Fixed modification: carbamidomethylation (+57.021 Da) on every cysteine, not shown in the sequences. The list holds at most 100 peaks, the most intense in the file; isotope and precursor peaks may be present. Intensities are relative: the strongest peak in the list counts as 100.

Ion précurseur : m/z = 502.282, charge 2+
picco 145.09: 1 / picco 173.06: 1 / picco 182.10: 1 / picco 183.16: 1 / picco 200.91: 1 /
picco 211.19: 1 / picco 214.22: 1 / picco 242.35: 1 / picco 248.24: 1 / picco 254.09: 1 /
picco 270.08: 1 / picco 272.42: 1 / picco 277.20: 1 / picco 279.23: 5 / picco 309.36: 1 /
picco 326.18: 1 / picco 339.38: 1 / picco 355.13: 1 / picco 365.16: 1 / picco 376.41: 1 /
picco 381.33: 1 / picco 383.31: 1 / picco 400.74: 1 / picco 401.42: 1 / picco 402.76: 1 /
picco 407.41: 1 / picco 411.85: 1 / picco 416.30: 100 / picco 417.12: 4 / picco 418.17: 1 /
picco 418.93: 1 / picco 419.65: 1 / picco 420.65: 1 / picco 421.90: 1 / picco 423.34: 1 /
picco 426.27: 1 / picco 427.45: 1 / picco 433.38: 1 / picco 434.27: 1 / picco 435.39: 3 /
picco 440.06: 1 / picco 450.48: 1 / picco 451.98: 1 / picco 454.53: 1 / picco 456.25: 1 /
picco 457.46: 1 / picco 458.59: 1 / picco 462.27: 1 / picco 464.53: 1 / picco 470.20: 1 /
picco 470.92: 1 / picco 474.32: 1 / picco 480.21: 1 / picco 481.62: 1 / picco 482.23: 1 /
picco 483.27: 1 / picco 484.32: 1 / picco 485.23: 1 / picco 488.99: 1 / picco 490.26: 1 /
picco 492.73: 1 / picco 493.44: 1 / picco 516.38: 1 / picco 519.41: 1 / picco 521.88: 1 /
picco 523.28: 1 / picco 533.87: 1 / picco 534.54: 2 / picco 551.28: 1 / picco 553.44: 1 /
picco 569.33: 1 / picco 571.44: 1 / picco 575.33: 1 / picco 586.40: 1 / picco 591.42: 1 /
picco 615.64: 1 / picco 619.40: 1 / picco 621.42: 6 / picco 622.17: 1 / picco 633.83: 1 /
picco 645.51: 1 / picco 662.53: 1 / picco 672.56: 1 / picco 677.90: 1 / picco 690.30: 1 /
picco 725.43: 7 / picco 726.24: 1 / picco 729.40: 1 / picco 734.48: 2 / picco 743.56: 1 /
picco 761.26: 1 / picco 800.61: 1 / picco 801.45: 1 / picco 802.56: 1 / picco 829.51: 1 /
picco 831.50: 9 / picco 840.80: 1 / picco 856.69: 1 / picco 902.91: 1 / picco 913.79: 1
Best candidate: TAPISVRPY
How sure: secure, 99%
Chemical formula: C46H74N12O13; Calculated mass: 1002.5498 Da; Matched intensity: 85%; Cleavages seen: 5 of 8; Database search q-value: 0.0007; Specificity: one end was not made by the enzyme; Order not shown by the fragments: T1-A2, S5-V6, P8-Y9
Annotation:
y2 +PY: 279.23
y3 +R: 435.39
y5 +SV: 621.42
y6 +I: 734.48
y7 +P: 831.50
y7++: 416.30
b7: 725.43
b7 M+1: 726.24

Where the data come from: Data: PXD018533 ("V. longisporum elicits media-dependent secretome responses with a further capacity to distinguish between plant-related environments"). Organism: Verticillium longisporum. The proteins underwent trypsin digestion. How were the spectra acquired? On LTQ Orbitrap Velos, using CID. Expect fragment mass errors of up to 0.5 m/z.